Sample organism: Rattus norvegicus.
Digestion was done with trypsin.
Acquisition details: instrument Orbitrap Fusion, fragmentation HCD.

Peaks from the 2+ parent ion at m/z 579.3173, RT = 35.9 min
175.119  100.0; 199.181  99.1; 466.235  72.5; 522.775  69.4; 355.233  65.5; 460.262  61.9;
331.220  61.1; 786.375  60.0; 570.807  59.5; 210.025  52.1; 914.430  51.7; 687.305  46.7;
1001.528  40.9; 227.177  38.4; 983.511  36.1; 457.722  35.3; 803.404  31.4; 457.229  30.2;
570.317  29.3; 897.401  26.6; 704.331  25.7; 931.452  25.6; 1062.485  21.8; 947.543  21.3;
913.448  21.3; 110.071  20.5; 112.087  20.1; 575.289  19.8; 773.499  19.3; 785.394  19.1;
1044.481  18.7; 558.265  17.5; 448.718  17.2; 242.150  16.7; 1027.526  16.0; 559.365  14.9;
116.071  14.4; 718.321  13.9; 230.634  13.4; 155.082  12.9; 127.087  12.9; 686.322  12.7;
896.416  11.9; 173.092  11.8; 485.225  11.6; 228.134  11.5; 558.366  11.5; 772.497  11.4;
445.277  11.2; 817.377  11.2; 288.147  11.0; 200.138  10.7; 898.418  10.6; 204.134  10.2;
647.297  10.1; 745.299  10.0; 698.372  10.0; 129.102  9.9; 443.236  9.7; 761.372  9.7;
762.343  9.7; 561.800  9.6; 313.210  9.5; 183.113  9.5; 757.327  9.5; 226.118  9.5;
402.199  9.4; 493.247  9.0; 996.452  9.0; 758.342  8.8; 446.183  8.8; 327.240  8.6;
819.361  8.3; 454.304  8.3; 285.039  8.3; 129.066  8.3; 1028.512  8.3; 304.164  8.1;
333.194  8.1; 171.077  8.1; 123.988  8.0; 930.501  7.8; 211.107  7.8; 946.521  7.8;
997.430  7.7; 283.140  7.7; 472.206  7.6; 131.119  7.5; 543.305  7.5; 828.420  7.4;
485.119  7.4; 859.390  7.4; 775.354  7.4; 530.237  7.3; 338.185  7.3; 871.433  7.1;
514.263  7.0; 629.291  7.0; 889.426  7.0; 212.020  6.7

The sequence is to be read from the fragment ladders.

The precursor ion at m/z 579.3173 carries charge 2+, so its neutral mass is 1156.620 Da.

y ladder (C-terminus first), start = water + proton (19.018):
y1 175.119: +156.101 = R
y2 331.220: +156.101 = R
y3 460.262: +129.042 = E
y4 575.289: +115.027 = D
y5 704.331: +129.042 = E
y6 803.404: +99.073 = V
y7 931.452: +128.048 = Q
Subtracting the last y ion from MH+: 226.18 = maybe L/I + L/I

b series, reading in from the N-terminus, initial value a proton (1.007):
b2 227.177: +226.170 = maybe L/I + L/I
b3 355.233: +128.056 = Q
b4 454.304: +99.071 = V
b6 698.372: +244.068 = a gap (could be D + E, in either order)
b8 983.511: +285.139 = a gap (could be E + R, or V + W, in either order)
Delta (MH+ - H2O - last b): 156.11 = R

What the steps support is (226.170 Da)QVEDERR; they leave the rest open.

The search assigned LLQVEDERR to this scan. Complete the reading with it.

LL weighs 226.168, for the gap of 226.170.
Its calculated mass is 1156.620 Da, and the precursor gives 1156.620.

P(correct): 99%
Ions assigned: [(112.087, "immonium R-NH3"), (175.119, "y1"), (199.181, "a2"), (200.138, "internal QV-CO"), (227.177, "b2"), (228.134, "internal QV"), (242.150, "internal LQ"), (288.147, "y4 2+"), (313.210, "y2-H2O"), (327.240, "a3"), (331.220, "y2"), (355.233, "b3"), (402.199, "y6 2+"), (443.236, "y3-NH3"), (454.304, "b4"), (457.229, "y7-H2O 2+"), (457.722, "y7-NH3 2+"), (460.262, "y3"), (466.235, "y7 2+"), (472.206, "internal QVED"), (514.263, "y8-NH3 2+"), (522.775, "y8 2+"), (558.265, "y4-NH3"), (570.317, "prec-H2O 2+"), (570.807, "prec-NH3 2+"), (575.289, "y4"), (686.322, "y5-H2O"), (687.305, "y5-NH3"), (698.372, "b6"), (704.331, "y5"), (785.394, "y6-H2O"), (786.375, "y6-NH3"), (803.404, "y6"), (913.448, "y7-H2O"), (914.430, "y7-NH3"), (931.452, "y7"), (983.511, "b8"), (1027.526, "y8-NH3")]